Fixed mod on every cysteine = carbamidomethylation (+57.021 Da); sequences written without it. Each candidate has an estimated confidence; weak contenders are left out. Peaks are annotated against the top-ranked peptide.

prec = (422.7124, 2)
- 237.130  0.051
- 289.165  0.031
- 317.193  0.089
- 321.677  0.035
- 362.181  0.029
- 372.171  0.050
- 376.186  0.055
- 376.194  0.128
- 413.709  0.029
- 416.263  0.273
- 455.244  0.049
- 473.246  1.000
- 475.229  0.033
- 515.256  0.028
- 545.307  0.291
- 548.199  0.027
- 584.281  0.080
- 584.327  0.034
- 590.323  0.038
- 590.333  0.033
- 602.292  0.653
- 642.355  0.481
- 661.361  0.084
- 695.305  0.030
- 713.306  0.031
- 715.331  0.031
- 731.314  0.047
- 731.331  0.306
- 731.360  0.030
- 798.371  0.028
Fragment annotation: 289.165: y3, 376.194: y4, 473.246: y5, 237.130: y5²⁺, 602.292: y6, 731.331: y7, 372.171: b3, 455.244: y5-H2O, 584.281: y6-H2O, 413.709: parent-H2O²⁺
Proposed sequence: LEEPSGGR (99%)
PTMs: none; Elemental formula: C34H57N11O14; Matched intensity: 58%; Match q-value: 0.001; Neutral mass: 843.410 Da; Order taken from the database: G6-R8

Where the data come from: Enzyme: trypsin. Note that the instrument was timsTOF HT.